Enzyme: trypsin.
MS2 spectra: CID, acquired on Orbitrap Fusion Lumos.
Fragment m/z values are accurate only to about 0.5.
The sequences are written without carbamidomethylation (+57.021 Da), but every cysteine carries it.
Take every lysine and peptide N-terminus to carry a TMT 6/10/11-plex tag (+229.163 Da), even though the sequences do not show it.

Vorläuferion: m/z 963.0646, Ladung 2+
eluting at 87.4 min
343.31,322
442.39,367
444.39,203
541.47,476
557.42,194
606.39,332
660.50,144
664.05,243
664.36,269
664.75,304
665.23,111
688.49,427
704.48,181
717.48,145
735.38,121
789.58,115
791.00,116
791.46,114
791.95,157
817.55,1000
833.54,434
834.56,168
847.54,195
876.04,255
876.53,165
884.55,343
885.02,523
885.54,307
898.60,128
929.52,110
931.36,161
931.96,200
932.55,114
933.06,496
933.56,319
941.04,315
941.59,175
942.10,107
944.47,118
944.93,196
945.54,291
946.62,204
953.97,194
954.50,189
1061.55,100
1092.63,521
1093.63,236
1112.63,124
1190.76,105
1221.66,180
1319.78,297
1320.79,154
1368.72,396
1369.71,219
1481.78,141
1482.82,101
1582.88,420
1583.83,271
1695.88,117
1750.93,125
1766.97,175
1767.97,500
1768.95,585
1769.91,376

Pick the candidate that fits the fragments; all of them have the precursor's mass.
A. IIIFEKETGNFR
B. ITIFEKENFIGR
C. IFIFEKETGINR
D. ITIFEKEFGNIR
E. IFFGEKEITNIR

It is B, ITIFEKENFIGR. Matches (b and y ions) = 6 for A, 21 for B, 5 for C, 18 for D and 5 for E.

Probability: 99%
Ions assigned: 343.31 (b1), 444.39 (b2), 557.42 (b3), 606.39 (y5), 660.50 (b7 2+), 704.48 (b4), 717.48 (b8 2+ or y6-H2O), 735.38 (y6), 791.00 (b9 2+), 791.95 (y11 2+), 833.54 (b5), 834.56 (b5 isotope), 847.54 (b10 2+), 876.04 (b11 2+), 953.97 (precursor-H2O 2+), 1092.63 (y7), 1093.63 (y7 isotope), 1190.76 (b6), 1221.66 (y8), 1319.78 (b7), 1320.79 (b7 isotope), 1368.72 (y9), 1369.71 (y9 isotope), 1481.78 (y10), 1482.82 (y10 isotope), 1582.88 (y11), 1583.83 (y11 isotope), 1750.93 (b11)